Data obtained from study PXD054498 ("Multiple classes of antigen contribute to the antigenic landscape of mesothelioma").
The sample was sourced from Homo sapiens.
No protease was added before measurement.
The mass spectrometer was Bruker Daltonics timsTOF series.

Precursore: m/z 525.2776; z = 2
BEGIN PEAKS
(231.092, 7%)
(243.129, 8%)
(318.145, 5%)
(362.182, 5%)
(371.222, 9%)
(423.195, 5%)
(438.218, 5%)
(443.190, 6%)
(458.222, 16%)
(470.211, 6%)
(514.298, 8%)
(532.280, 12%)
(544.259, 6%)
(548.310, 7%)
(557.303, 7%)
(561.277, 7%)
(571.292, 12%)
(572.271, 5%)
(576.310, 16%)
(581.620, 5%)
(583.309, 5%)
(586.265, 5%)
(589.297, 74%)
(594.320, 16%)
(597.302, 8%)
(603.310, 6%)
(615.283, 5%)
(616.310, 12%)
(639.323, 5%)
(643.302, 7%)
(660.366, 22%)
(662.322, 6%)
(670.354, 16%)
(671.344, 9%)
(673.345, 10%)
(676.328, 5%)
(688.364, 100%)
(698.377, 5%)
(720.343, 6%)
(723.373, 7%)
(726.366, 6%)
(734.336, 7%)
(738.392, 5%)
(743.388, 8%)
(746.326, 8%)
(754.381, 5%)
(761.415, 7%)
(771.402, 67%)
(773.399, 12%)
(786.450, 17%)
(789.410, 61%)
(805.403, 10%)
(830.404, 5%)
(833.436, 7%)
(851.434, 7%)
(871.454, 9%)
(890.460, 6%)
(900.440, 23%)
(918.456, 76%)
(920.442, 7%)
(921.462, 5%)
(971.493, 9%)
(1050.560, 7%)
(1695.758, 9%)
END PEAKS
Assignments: 231.092 = TE internal, 243.129 = y2-18, 318.145 = SMV internal, 362.182 = y3, 371.222 = b3, 571.292 = b5-18, 572.271 = b5-17, 589.297 = b5, 660.366 = a6, 670.354 = b6-18, 671.344 = b6-17, 688.364 = b6, 761.415 = a7, 771.402 = b7-18, 789.410 = b7, 890.460 = a8, 900.440 = b8-18, 918.456 = b8, 921.462 = y8
Peptide: KELSMVTEL
Estimated confidence: firm, 99%
Alternatives: none in contention
Modifications: none; Formula: C45H80N10O16S; Calculated mass: 1048.5474 Da; Precursor mass error: -6.5 ppm; Share of listed intensity explained: 60%; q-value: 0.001; Protein's organism: Homo sapiens; Neutral mass: 1048.541 Da